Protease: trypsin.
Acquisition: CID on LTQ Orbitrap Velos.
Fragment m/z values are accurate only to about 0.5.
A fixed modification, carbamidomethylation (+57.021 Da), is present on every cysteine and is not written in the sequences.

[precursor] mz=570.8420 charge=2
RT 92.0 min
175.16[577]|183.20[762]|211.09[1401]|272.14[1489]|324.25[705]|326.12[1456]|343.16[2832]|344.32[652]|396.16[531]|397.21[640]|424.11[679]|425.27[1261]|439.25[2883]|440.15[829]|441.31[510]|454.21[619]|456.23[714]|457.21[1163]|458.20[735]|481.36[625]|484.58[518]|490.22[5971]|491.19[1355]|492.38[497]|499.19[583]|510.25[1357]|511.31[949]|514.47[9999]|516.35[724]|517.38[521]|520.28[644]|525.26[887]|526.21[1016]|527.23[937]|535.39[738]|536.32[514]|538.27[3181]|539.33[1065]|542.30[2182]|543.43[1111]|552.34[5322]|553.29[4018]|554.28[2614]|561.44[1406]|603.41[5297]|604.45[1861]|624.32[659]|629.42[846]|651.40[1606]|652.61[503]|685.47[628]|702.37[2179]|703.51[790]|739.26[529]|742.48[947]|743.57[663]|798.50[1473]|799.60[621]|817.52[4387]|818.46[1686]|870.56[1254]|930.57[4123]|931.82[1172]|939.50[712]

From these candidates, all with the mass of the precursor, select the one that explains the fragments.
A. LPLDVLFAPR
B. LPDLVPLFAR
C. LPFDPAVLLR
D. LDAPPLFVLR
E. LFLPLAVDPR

Chosen: A (LPLDVLFAPR).

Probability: 0.99
Labelled peaks:
514.47 → y9^2
490.22 → y4
603.41 → y5
817.52 → y7
930.57 → y8
538.27 → b5
439.25 → b4
343.16 → y3
702.37 → y6
604.45 → y5 isotope
818.46 → y7 isotope
651.40 → b6
272.14 → y2
798.50 → b7
326.12 → y3-17
211.09 → b2
491.19 → y4 isotope
539.33 → b5 isotope
440.15 → b4 isotope
703.51 → y6 isotope
183.20 → a2
324.25 → b3
520.28 → b5-18
685.47 → y6-17
799.60 → b7 isotope
175.16 → y1